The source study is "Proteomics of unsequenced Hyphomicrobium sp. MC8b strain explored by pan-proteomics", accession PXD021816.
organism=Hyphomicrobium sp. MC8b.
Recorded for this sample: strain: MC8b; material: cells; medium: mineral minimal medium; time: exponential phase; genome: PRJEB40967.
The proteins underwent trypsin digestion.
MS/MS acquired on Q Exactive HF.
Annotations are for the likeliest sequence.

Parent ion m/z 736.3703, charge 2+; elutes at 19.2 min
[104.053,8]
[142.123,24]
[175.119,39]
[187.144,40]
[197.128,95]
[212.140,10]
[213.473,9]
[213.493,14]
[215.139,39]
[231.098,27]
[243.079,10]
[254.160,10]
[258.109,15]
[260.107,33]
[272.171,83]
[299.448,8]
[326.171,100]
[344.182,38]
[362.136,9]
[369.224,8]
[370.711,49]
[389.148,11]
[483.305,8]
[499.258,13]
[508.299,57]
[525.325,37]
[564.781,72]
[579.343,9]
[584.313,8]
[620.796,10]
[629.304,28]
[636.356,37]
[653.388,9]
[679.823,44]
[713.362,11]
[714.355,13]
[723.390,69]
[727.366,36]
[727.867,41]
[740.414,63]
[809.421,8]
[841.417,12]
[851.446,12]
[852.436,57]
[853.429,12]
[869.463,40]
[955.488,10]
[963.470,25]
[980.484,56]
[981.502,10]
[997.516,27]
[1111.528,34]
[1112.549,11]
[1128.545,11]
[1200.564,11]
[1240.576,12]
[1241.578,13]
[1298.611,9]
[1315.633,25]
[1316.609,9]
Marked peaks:
104.053 → immonium M
175.119 → y1
187.144 → a2
197.128 → b2-H2O
215.139 → b2
231.098 → TE internal
254.160 → y2-H2O
258.109 → QE internal
260.107 → MQ internal
272.171 → y2
326.171 → b3-H2O
344.182 → b3
362.136 → TEM internal
370.711 → y7²⁺
389.148 → EMQ internal
499.258 → y9²⁺
508.299 → y4-NH3
525.325 → y4
564.781 → y10²⁺
579.343 → y5-NH3
620.796 → y11-NH3²⁺
629.304 → y11²⁺
636.356 → y6-NH3
653.388 → y6
679.823 → y12²⁺
723.390 → y7-NH3
727.366 → precursor-H2O²⁺
727.867 → precursor-H2O²⁺+i
740.414 → y7
851.446 → y8-H2O
852.436 → y8-NH3
869.463 → y8
980.484 → y9-NH3
997.516 → y9
1111.528 → y10-NH3
1128.545 → y10
1200.564 → b11
1240.576 → y11-NH3
1241.578 → y11-NH3+i
Proposed peptides:
* LTEMQESGAPRPR (confidence 99%)
Theoretical neutral mass: 1470.7249 Da | Explained intensity: 85% | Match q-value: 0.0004 | Residues the ladder does not order: G8-A9, P10-R11